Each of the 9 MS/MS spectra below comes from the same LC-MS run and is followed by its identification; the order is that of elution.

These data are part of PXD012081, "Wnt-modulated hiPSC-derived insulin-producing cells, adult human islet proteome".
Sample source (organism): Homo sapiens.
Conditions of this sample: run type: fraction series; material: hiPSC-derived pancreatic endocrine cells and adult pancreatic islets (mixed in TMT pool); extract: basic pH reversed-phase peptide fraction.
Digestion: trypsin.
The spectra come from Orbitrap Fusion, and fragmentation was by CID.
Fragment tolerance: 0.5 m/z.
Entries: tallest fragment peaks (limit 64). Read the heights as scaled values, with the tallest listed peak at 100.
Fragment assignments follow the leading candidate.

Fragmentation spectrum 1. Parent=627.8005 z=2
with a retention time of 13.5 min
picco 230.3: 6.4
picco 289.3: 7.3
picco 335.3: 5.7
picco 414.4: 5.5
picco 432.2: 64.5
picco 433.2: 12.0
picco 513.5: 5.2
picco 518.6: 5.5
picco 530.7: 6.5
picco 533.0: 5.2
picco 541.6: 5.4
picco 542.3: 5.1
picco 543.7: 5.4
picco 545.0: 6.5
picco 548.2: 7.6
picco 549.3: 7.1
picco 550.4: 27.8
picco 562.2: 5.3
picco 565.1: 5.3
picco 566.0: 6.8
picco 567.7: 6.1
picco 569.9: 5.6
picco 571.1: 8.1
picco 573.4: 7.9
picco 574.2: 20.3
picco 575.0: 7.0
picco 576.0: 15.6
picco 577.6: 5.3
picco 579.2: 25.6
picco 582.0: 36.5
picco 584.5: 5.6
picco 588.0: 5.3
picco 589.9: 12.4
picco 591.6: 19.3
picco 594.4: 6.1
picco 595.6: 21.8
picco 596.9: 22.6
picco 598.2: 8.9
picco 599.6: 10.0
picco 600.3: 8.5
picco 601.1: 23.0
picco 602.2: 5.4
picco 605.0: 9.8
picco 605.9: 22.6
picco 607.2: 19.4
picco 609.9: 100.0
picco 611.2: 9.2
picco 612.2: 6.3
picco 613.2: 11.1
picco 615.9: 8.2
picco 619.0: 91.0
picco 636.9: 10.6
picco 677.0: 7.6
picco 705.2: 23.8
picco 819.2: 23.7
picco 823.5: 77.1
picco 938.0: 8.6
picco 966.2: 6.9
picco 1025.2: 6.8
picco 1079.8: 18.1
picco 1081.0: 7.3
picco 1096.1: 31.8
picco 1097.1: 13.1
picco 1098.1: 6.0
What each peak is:
- b2, 432.2
- b2+i, 433.2
- a4, 548.2
- y4, 550.4
- b4, 576.0
- parent-H2O(2+), 619.0
- b5, 705.2
- b6, 819.2
- y7, 823.5
- b7, 966.2
First choice: (tmt)-SDGSENFNR
Estimated confidence: near certain
Not ruled out: none close

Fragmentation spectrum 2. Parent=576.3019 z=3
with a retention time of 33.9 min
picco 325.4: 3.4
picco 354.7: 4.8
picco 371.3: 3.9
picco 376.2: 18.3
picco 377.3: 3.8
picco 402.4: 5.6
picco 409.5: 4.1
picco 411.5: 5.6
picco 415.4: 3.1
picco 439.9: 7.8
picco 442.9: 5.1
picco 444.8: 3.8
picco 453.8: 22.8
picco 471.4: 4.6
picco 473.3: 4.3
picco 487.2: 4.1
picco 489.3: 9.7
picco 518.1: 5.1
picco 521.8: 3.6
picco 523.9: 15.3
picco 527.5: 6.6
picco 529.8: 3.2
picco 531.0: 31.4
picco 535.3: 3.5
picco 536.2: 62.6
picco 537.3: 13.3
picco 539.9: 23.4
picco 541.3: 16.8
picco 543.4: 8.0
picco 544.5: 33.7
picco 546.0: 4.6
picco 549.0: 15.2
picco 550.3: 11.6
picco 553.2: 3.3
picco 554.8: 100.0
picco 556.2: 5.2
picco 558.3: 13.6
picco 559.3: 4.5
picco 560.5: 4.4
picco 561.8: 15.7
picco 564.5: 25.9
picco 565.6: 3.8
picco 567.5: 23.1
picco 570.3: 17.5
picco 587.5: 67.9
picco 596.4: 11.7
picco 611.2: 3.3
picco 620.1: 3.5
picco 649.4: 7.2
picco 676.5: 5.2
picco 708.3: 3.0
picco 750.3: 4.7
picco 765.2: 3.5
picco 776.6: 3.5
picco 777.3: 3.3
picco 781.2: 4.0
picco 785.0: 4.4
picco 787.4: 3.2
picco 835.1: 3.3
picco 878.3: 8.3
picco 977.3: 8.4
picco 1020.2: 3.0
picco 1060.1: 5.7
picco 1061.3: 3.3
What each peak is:
- y1, 376.2
- y1+i, 377.3
- b7(2+), 453.8
- b3, 473.3
- b8(2+), 489.3
- b9-H2O(2+), 531.0
- y2, 536.2
- y2+i, 537.3
- b9(2+), 539.9
- parent-H2O(3+), 570.3
- b10-H2O(2+), 587.5
- b10(2+), 596.4
- b4, 620.1
- y3, 649.4
- y4, 750.3
- b8, 977.3
First choice: (tmt)-GEGM(ox)SQAATIC(cam)K(tmt)
Estimated confidence: near certain
Not ruled out: none close

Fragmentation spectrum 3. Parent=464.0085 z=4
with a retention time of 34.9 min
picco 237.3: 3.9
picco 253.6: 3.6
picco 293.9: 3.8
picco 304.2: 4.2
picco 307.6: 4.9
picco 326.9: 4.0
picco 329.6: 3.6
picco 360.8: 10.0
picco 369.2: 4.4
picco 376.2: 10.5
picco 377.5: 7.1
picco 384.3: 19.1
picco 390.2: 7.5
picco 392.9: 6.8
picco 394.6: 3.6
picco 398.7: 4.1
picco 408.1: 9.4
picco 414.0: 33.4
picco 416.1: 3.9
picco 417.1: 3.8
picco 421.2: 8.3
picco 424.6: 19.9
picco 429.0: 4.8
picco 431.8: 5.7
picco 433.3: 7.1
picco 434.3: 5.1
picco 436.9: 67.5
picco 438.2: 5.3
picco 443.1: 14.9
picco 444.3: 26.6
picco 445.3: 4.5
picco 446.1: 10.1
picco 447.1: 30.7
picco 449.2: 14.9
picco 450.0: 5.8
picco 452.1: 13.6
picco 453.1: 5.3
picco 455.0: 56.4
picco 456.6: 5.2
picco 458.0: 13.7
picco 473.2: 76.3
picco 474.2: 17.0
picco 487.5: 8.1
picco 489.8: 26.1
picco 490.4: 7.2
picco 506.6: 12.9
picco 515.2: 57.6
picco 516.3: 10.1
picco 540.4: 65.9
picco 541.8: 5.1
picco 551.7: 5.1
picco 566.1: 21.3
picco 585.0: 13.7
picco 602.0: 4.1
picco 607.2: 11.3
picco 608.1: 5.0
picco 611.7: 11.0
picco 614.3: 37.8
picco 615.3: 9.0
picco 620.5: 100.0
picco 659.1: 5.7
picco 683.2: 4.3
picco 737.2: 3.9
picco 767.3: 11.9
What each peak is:
- y7(3+), 360.8
- y1, 376.2
- y8(3+), 414.0
- y5(2+), 421.2
- b6(2+), 438.2
- b2, 444.3
- b2+i, 445.3
- y9(3+), 447.1
- y2, 473.2
- y2+i, 474.2
- y6(2+), 489.8
- b7(2+), 506.6
- b3, 515.2
- b3+i, 516.3
- y7(2+), 540.4
- b8(2+), 585.0
- b4, 614.3
- b4+i, 615.3
- y8(2+), 620.5
First choice: (tmt)-VDAVC(cam)THRPDPK(tmt)
Estimated confidence: near certain
Not ruled out: none close

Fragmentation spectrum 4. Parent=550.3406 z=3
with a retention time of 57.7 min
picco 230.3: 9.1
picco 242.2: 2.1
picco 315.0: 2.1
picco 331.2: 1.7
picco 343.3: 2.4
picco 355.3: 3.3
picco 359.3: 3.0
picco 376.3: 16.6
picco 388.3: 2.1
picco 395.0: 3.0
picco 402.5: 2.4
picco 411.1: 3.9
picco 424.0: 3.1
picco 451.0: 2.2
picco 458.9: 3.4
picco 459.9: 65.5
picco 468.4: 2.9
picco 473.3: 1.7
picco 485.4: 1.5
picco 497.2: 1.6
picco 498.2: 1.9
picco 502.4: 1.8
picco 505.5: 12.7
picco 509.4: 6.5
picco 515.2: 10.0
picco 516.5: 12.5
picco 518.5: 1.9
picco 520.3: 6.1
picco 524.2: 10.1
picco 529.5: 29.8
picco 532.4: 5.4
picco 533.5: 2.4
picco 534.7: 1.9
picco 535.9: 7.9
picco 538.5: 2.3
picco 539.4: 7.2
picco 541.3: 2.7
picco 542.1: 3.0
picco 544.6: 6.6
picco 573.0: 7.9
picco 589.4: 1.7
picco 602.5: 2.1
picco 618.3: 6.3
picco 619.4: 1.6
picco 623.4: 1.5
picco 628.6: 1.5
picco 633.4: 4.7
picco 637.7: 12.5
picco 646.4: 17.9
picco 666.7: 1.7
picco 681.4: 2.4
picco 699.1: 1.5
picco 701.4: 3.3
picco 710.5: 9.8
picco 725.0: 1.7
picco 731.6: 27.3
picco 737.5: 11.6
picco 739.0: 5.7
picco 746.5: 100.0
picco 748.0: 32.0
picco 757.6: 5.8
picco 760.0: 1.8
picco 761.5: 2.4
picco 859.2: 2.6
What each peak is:
- y1, 376.3
- y5(2+), 424.0
- b4(2+), 459.9
- y2, 505.5
- b5(2+), 516.5
- b6(2+), 573.0
- y6(2+), 602.5
- y3, 618.3
- y3+i, 619.4
- y7(2+), 646.4
- y4, 731.6
First choice: (tmt)-ESK(tmt)DILEK(tmt)
Estimated confidence: near certain
Not ruled out: none close

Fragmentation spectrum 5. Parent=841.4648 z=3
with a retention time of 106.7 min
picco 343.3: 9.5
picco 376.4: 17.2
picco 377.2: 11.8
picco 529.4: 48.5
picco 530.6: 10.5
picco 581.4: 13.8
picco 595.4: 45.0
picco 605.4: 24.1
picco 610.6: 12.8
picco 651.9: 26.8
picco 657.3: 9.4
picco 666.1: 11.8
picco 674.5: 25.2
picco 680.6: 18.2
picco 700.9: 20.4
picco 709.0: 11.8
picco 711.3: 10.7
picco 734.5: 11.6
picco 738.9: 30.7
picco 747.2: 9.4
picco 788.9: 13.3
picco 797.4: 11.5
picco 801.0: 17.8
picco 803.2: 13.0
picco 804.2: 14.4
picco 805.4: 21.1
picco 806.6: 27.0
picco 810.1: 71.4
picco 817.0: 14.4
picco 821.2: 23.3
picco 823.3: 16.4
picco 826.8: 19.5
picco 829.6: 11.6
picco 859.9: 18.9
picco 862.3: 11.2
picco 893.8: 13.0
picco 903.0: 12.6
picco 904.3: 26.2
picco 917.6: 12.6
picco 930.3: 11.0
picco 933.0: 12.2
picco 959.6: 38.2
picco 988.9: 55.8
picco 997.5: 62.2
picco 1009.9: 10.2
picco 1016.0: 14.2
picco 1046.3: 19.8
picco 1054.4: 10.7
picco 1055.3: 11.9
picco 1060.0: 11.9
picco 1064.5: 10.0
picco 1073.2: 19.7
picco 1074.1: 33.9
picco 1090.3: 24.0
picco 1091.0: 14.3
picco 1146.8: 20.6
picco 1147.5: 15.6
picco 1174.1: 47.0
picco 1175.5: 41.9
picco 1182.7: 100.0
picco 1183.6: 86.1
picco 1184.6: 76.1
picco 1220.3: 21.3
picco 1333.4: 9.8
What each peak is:
- b7(2+), 595.4
- y5, 605.4
- y12(2+), 610.6
- b8(2+), 651.9
- b9(2+), 680.6
- b10(2+), 709.0
- b12-H2O(2+), 801.0
- y7, 805.4
- b12(2+), 810.1
- b14(2+), 903.0
- y8, 904.3
- b15(2+), 959.6
- b16(2+), 1016.0
- b17-H2O(2+), 1064.5
- b17(2+), 1074.1
- y12, 1220.3
- y13, 1333.4
First choice: (tmt)-VGK(tmt)ETSELGGSDVSILDTTR
Estimated confidence: near certain
Not ruled out: none close

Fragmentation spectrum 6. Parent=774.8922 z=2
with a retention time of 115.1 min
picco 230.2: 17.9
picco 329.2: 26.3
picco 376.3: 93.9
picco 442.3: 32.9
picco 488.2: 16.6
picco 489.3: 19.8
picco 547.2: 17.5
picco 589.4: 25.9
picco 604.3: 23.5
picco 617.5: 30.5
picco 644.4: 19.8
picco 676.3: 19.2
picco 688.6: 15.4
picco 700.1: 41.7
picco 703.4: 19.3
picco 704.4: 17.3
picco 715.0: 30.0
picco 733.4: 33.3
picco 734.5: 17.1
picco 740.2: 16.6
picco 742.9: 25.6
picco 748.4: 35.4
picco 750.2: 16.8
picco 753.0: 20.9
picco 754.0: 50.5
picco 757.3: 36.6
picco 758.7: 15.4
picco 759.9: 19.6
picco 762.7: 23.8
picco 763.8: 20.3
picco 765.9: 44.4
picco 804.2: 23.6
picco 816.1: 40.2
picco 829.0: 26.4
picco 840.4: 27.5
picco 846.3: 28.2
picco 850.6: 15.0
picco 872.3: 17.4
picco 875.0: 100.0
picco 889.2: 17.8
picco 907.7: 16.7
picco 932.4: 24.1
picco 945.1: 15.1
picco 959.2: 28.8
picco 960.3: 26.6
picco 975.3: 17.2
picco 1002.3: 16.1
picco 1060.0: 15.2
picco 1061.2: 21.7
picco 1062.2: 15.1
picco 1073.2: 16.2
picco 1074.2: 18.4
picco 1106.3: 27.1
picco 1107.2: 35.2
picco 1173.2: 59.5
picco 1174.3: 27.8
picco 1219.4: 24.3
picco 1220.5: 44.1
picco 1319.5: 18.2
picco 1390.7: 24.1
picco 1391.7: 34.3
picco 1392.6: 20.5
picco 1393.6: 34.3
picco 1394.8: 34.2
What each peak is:
- y1, 376.3
- b4, 488.2
- y2, 489.3
- y3, 604.3
- y4, 733.4
- y4+i, 734.5
- parent-H2O(2+), 765.9
- y5, 804.2
- b7, 816.1
- y6, 932.4
- b8, 945.1
- y7, 1061.2
- y7+i, 1062.2
- b10, 1173.2
- b10+i, 1174.3
First choice: (ac)-MNSLEQAEDLK(tmt)
Estimated confidence: near certain
Not ruled out: none close

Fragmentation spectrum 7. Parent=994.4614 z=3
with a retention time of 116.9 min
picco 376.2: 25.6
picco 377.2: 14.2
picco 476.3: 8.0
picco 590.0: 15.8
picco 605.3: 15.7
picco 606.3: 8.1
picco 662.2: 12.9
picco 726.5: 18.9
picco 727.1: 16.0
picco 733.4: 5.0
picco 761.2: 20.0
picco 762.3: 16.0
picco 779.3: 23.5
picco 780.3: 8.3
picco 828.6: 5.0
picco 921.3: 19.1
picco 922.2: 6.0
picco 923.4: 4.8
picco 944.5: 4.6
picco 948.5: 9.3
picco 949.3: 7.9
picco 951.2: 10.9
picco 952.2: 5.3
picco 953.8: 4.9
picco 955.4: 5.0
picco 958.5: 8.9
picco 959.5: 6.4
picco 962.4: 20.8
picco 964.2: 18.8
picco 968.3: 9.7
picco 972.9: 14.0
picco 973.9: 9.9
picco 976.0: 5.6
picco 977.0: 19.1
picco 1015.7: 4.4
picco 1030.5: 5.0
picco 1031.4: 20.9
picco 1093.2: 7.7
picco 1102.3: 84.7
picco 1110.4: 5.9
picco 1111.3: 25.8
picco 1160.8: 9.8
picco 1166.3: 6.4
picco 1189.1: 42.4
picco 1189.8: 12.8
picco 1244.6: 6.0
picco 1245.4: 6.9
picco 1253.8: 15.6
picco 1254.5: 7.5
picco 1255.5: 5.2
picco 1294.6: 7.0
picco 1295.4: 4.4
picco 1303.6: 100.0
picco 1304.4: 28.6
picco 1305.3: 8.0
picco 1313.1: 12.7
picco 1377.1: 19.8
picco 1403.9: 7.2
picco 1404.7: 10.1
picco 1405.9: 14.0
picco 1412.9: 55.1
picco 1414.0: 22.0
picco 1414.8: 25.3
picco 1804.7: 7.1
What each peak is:
- y1, 376.2
- y8(2+), 590.0
- b3, 605.3
- b3+i, 606.3
- b4, 662.2
- a5, 733.4
- b5 or y4-H2O, 761.2
- y4, 779.3
- y4+i, 780.3
- b6, 921.3
- b6+i, 922.2
- y15(2+), 1031.4
- b17(2+), 1102.3
- y16(2+), 1111.3
- y17(2+), 1160.8
- b18(2+), 1166.3
- y18(2+), 1189.1
- y19-H2O(2+), 1244.6
- y19(2+), 1253.8
- b20(2+), 1303.6
First choice: (tmt)-FVEGVC(cam)PFC(cam)GYEEARGDQC(cam)DK(tmt)
Estimated confidence: near certain
Not ruled out: none close

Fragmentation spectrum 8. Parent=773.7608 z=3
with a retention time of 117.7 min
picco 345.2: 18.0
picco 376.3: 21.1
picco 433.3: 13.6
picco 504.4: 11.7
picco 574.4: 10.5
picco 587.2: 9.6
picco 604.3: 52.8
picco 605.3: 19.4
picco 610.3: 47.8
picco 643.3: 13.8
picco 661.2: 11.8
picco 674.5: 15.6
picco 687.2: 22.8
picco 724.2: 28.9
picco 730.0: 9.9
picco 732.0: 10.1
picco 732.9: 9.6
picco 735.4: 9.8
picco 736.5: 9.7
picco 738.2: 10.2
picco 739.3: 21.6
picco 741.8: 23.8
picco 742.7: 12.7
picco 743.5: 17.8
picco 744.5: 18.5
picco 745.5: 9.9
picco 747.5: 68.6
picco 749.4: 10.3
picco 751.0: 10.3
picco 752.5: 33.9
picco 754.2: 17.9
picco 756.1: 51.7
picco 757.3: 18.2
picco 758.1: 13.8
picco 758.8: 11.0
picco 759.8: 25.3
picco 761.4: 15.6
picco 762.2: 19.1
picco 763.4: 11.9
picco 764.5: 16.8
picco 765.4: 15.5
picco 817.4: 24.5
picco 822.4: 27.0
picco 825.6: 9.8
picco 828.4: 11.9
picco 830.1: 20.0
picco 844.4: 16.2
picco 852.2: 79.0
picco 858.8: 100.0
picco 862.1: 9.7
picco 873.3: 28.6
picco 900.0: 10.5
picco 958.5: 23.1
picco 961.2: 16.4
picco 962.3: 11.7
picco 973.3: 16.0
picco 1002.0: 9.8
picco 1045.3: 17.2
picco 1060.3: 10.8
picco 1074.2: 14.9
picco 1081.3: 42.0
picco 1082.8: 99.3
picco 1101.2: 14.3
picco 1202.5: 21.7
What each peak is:
- y9(2+), 574.4
- y6-NH3 or b9(2+), 587.2
- y6, 604.3
- y6+i, 605.3
- y10(2+), 610.3
- y11(2+), 674.5
- b4, 687.2
- b5-H2O, 756.1
- b5-H2O+i, 757.3
- b12(2+), 858.8
- b6, 873.3
- y16(2+), 958.5
- y17(2+), 1002.0
- y8, 1060.3
First choice: (tmt)-SSPWSVVEASVK(tmt)PGSSTR
Estimated confidence: near certain
Not ruled out: none close

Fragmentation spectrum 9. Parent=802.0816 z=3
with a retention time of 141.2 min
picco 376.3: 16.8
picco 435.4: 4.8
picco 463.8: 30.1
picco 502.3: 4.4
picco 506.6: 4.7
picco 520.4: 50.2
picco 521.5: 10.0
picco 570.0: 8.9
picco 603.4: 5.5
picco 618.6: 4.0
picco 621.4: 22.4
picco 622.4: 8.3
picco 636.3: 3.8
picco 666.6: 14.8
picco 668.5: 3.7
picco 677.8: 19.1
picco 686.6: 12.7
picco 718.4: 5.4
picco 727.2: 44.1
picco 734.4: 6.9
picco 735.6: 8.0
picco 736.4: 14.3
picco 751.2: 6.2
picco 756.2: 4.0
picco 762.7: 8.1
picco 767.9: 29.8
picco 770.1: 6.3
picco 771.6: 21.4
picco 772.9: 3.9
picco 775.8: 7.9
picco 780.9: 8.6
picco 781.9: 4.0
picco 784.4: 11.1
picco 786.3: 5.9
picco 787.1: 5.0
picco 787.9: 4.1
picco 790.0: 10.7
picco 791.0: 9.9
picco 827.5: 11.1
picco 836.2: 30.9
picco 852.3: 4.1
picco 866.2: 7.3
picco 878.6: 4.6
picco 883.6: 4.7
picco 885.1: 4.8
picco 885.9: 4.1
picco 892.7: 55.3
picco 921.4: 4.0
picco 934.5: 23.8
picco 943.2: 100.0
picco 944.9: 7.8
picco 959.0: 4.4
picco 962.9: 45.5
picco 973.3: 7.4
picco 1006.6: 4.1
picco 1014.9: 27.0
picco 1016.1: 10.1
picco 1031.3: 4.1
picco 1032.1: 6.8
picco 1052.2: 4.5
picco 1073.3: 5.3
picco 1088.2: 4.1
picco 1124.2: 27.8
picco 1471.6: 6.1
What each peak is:
- y1, 376.3
- y3-H2O, 502.3
- y3, 520.4
- y3+i, 521.5
- y4-H2O, 603.4
- y4, 621.4
- y4+i, 622.4
- b10(2+), 686.6
- b11-H2O(2+), 727.2
- y5, 734.4
- b12-H2O(2+), 762.7
- b12(2+), 771.6
- b13(2+), 836.2
- b14-H2O(2+), 883.6
- b14(2+), 892.7
- y7, 934.5
- b15(2+), 943.2
- b16-H2O(2+), 962.9
- b17(2+), 1014.9
First choice: (tmt)-TYPDTDSFNTVAEITGSK(tmt)
Estimated confidence: very likely
Not ruled out: none close